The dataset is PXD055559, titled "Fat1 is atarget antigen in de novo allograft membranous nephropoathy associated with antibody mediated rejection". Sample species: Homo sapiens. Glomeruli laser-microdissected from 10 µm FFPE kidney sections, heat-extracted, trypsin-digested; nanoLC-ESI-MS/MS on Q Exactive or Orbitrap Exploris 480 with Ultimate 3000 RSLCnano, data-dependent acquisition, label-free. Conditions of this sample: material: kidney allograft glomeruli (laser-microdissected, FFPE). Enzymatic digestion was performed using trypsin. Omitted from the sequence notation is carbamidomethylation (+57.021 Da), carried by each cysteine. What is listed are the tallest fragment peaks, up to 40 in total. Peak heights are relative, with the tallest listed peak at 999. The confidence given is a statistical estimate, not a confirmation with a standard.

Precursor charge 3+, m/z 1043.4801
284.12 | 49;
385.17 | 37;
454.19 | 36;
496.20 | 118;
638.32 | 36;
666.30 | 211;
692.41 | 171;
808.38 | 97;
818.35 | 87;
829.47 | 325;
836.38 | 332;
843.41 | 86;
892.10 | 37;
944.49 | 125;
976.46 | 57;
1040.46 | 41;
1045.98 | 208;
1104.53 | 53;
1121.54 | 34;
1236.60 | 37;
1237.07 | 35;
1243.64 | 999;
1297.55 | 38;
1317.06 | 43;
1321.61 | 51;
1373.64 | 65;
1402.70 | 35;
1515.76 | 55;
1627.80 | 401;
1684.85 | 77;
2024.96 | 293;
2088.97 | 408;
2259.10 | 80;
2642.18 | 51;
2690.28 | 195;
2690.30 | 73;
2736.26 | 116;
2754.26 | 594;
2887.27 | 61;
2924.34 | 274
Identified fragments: -
Candidate peptides: no reliable match
Measured neutral mass: 3127.418 Da